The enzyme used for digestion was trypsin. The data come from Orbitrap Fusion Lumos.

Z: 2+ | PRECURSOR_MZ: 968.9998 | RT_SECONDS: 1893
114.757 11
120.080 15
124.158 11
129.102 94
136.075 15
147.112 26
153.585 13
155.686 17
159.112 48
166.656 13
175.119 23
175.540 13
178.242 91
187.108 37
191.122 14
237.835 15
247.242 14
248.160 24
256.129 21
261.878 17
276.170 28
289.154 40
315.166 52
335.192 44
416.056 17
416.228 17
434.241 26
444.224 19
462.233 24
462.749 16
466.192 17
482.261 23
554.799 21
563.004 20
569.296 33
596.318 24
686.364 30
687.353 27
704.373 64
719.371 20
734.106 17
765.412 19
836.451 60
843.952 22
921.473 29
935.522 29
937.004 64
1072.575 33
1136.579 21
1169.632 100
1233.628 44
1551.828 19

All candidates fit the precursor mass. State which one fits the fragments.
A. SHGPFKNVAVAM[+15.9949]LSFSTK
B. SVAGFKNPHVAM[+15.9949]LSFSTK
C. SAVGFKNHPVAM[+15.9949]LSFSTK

Answer: B

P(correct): 99%
Explained peaks: 120.080 (Imm-F), 129.102 (y1-H2O), 147.112 (y1), 159.112 (a2), 187.108 (b2), 248.160 (y2), 315.166 (b4), 335.192 (y3), 434.241 (a5), 444.224 (b5-H2O), 462.233 (b5), 482.261 (y4), 554.799 (b11²⁺), 569.296 (y5), 686.364 (b7-H2O), 687.353 (b7-NH3), 704.373 (b7), 719.371 (b14-H2O²⁺), 765.412 (y7-CH4SO), 836.451 (y8-CH4SO), 935.522 (y9-CH4SO), 937.004 (precursor-CH4SO²⁺), 1072.575 (y10-CH4SO), 1136.579 (y10), 1169.632 (y11-CH4SO), 1233.628 (y11)